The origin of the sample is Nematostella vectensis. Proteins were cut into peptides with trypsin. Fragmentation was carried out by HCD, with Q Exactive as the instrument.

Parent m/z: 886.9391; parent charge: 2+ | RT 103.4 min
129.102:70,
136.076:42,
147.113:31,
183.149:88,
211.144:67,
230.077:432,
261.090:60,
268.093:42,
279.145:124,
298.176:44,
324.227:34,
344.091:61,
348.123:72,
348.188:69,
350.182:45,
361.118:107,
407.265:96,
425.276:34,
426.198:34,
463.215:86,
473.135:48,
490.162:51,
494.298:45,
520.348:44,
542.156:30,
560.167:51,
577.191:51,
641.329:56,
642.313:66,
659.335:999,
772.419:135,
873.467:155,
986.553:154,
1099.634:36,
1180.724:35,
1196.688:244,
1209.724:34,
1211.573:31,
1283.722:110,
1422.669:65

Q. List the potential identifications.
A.
1. DNMESPILTIPVDNSK (confidence 99%)

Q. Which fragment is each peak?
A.
mz,ion
129.102,y1-H2O
147.113,y1
183.149,int. PI-CO
211.144,int. PI
230.077,b2
261.090,int. ME
298.176,int. SPI
324.227,int. PIL
344.091,b3-NH3
348.123,int. MES
348.188,y3
361.118,b3
425.276,int. PILT
426.198,int. PVDN
463.215,y4
473.135,b4-NH3
490.162,b4
560.167,b5-NH3
577.191,b5
641.329,y6-H2O
642.313,y6-NH3
659.335,y6
772.419,y7
873.467,y8
986.553,y9
1099.634,y10
1196.688,y11
1283.722,y12

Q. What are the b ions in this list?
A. b2, b3, b4 and b5.